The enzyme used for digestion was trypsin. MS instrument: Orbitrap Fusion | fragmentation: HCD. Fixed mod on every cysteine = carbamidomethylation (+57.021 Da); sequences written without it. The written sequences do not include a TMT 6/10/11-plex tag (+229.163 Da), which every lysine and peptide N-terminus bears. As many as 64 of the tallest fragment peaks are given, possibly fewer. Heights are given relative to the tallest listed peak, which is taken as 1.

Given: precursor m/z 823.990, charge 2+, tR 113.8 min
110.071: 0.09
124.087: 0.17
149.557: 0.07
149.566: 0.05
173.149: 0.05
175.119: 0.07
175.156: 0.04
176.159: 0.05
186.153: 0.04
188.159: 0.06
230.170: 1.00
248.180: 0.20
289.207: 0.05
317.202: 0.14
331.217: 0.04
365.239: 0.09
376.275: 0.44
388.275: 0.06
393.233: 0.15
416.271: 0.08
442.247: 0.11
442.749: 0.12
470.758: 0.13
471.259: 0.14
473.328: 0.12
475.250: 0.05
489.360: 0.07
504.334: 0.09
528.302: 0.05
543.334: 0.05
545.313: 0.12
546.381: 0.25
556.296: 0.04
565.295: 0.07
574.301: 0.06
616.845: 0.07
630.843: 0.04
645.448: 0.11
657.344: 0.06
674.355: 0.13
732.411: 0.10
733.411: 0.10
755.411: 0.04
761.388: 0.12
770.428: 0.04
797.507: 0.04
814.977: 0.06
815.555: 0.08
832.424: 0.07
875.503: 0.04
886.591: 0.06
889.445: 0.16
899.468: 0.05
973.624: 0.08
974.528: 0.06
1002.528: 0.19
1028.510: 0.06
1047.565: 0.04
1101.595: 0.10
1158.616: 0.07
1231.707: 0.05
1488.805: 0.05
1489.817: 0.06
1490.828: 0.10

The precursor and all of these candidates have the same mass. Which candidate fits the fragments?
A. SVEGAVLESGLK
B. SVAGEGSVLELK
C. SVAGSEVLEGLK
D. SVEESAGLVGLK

Best fit: D
Ion matches (b and y): 9 for A, 6 for B, 8 for C and 18 for D.

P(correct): 99%
Peaks accounted for:
tag ion: 230.170
a1: 289.207
b1: 317.202
y1: 376.275
a2: 388.275
b2: 416.271
y2: 489.360
b3: 545.313
y3: 546.381
y4: 645.448
b4: 674.355
b5: 761.388
precursor-H2O++: 814.977
y6: 815.555
b6: 832.424
y7: 886.591
b7: 889.445
y8: 973.624
b8: 1002.528
b9: 1101.595
b10: 1158.616
y10: 1231.707
Looks chimeric with: YYTLEEIQK, 2+, precursor 822.97. Ions: y2 504.334, b2 556.296, b3 657.344, b4 770.428, y5 875.503, b5 899.468, b6 1028.510